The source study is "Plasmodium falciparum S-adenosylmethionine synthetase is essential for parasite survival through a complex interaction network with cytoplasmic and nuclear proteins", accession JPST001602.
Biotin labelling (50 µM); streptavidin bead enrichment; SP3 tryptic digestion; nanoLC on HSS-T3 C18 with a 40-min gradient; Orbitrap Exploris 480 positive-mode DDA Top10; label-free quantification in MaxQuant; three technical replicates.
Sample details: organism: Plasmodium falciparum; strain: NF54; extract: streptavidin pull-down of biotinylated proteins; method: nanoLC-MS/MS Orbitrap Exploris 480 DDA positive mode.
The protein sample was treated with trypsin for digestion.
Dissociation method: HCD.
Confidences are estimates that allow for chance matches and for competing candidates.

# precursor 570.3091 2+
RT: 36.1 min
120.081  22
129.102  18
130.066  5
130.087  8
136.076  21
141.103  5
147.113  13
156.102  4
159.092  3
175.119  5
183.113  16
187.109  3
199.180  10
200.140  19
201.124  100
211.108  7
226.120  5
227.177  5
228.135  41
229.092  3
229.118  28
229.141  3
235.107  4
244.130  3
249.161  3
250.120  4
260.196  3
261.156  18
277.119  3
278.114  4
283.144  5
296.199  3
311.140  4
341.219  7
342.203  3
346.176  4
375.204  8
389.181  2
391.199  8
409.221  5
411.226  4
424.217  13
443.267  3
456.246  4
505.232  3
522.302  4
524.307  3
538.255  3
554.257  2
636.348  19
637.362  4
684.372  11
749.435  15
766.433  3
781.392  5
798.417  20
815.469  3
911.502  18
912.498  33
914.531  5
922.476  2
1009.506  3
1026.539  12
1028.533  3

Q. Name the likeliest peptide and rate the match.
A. DIINIFYNK
Match confidence: 99%

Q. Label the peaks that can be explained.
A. 120.081 is Imm-F | 129.102 is y1-H2O | 130.087 is y1-NH3 | 136.076 is Imm-Y | 147.113 is y1 | 199.180 is internal-II-CO | 200.140 is internal-IN-CO | 201.124 is a2 | 211.108 is b2-H2O | 227.177 is internal-II | 228.135 is internal-IN | 229.118 is b2 | 244.130 is y2-NH3 | 250.120 is internal-YN-CO | 261.156 is y2 | 278.114 is internal-YN | 283.144 is internal-FY-CO | 311.140 is internal-FY | 341.219 is internal-IIN | 342.203 is b3 | 375.204 is internal-NIF | 391.199 is y6-NH3++ | 424.217 is y3 | 456.246 is b4 | 554.257 is y4-NH3 | 684.372 is y5 | 781.392 is y6-NH3 | 798.417 is y6 | 911.502 is y7

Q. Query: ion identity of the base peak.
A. The peak at m/z 201.124 is a2: the first 2 residues (DI), charge 1+, minus CO.

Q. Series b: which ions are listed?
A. b2, b3 and b4.

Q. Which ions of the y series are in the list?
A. y1, y2, y3, y5, y6 and y7.